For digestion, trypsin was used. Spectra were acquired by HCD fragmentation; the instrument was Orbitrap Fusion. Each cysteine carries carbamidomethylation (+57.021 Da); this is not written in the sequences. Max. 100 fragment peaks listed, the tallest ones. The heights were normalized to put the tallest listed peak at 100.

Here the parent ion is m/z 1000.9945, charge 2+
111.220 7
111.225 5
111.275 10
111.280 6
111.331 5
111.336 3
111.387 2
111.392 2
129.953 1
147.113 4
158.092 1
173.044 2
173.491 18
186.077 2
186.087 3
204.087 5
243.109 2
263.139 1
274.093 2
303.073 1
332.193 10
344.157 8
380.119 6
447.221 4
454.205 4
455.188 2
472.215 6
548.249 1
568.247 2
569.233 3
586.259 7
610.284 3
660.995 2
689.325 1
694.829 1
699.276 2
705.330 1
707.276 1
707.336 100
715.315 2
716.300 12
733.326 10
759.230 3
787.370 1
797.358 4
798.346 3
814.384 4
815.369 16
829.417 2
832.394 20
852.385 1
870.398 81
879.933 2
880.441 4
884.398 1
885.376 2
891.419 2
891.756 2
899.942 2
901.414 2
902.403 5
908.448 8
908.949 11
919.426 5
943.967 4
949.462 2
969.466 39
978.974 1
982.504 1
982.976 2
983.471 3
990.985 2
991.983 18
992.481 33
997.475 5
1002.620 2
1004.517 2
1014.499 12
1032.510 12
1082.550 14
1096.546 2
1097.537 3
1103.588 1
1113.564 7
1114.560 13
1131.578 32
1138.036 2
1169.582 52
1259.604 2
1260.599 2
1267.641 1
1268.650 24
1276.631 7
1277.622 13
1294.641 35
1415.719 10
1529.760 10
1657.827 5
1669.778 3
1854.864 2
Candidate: NAGTQNFVSIVYPYDGQK
Reliability: 99%
Also possible: n/a
Modifications: none
Monoisotopic mass: 1999.9640 Da
Share of listed intensity explained: 84%
Measured neutral mass: 1999.974 Da
Order not fixed by the main ion series: G16-Q17
Fragment ions: [(147.113, "y1"), (158.092, "a2"), (186.087, "b2"), (243.109, "b3"), (263.139, "internal VY"), (332.193, "y3"), (344.157, "b4"), (447.221, "y4"), (454.205, "b5-H2O"), (455.188, "b5-NH3"), (472.215, "b5"), (568.247, "b6-H2O"), (569.233, "b6-NH3"), (586.259, "b6"), (610.284, "y5"), (689.325, "y6-H2O"), (705.330, "a7"), (707.336, "y6"), (715.315, "b7-H2O"), (716.300, "b7-NH3"), (733.326, "b7"), (814.384, "b8-H2O"), (815.369, "b8-NH3"), (829.417, "y14++"), (832.394, "b8"), (852.385, "y7-H2O"), (870.398, "y7"), (879.933, "y15++"), (880.441, "y15++ M+1"), (899.942, "y16-NH3++"), (901.414, "b9-H2O"), (902.403, "b9-NH3"), (908.448, "y16++"), (908.949, "y16++ M+1"), (919.426, "b9"), (943.967, "y17++"), (969.466, "y8"), (991.983, "parent-H2O++"), (992.481, "parent-NH3++"), (1004.517, "a10"), (1014.499, "b10-H2O"), (1032.510, "b10"), (1082.550, "y9"), (1103.588, "a11"), (1113.564, "b11-H2O"), (1114.560, "b11-NH3"), (1131.578, "b11"), (1169.582, "y10"), (1268.650, "y11"), (1276.631, "b12-H2O"), (1277.622, "b12-NH3"), (1294.641, "b12"), (1415.719, "y12"), (1529.760, "y13"), (1657.827, "y14"), (1669.778, "b15"), (1854.864, "b17")]